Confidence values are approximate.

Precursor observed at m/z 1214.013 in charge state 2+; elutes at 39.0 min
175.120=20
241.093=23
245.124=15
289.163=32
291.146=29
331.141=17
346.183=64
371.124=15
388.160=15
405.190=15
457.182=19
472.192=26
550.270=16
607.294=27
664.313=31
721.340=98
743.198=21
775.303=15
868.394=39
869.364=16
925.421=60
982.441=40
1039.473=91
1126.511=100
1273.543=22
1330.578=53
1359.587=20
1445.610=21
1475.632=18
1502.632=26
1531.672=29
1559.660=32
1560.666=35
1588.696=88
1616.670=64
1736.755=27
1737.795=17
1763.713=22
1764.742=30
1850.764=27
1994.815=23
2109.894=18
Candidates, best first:
* GGGFGGGSSFGGGS[Formyl]GFSGGGFGGGGFGGGR - probable, 90%
PTMs: formylation on S14
Formula: C104H139N33O36
Theoretical neutral mass: 2426.0060 Da
Intensity explained: 69%
Bond coverage: 20 of 29
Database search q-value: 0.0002
Order not fixed by the main ion series: G1-G6, G7-S8, S9-F10, G25-F26
Marked peaks:
175.12 → y1
289.16 → y3
346.18 → y4
472.19 → b7-H2O
550.27 → y6
607.29 → y7
664.31 → y8
721.34 → y9
868.39 → y10
925.42 → y11
982.44 → y12
1039.47 → y13
1126.51 → y14
1273.54 → y15
1330.58 → y16
1445.61 → y17
1502.63 → y18
1559.66 → y19
1560.67 → y19 13C
1616.67 → y20
1763.71 → b22
1850.76 → y22
1994.82 → y24

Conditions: The biological material was derived from Toxoplasma gondii RH. Proteolytic enzyme: trypsin. The fragmentation method was HCD, and the measurements were made on Q Exactive HF.